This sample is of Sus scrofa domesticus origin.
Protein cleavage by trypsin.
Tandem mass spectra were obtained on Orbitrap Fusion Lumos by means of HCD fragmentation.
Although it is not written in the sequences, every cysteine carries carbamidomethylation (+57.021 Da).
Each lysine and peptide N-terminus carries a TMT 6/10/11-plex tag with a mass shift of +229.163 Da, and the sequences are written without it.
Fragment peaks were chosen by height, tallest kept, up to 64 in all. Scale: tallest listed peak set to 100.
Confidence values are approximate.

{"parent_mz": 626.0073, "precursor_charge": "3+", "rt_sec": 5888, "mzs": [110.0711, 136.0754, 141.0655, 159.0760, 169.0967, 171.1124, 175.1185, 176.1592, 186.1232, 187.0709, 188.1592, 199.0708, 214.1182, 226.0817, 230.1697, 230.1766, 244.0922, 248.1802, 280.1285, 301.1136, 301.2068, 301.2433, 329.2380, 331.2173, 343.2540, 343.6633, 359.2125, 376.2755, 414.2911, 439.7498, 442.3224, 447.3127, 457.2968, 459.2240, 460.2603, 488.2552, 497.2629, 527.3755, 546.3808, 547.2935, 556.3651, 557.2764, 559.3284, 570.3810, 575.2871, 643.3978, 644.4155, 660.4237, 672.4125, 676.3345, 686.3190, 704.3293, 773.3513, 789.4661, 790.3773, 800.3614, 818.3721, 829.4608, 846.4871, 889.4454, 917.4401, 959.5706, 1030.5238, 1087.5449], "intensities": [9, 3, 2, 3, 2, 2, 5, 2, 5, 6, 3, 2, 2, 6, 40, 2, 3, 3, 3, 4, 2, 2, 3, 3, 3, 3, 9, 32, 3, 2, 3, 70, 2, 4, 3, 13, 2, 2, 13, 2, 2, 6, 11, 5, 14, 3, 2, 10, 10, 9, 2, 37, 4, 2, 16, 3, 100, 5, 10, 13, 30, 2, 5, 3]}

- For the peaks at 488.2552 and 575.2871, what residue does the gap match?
  That is a gap of 87.0319, so it matches serine (S) (residue mass 87.0320).

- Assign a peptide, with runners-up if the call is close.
  EESENVLGENVAK
P(correct): 99%

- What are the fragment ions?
  internal GE-CO = 159.0760, internal LG = 171.1124, internal NV-CO = 186.1232, internal GE = 187.0709, internal NV = 214.1182, internal EN-H2O = 226.0817, whole tag = 230.1697, internal EN = 244.0922, internal GEN = 301.1136, a1 = 331.2173, b1 = 359.2125, y1 = 376.2755, y2 = 447.3127, a2 = 460.2603, b2 = 488.2552, y3 = 546.3808, a3 = 547.2935, b3-H2O = 557.2764, b3 = 575.2871, y4-NH3 = 643.3978, y4 = 660.4237, a4 = 676.3345, b4-H2O = 686.3190, b4 = 704.3293, y5 = 789.4661, a5 = 790.3773, b5-H2O = 800.3614, b5 = 818.3721, y6-NH3 = 829.4608, y6 = 846.4871, a6 = 889.4454, b6 = 917.4401, y7 = 959.5706, b7 = 1030.5238, b8 = 1087.5449

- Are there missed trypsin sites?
  Zero.

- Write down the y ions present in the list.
  y1, y2, y3, y4, y5, y6 and y7.

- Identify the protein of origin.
  F-box only protein 7 (A0A8D1QSV4), residues 367 to 379; it is shared, with other genes numbering 7.

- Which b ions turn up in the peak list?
  b1, b2, b3, b4, b5, b6, b7 and b8.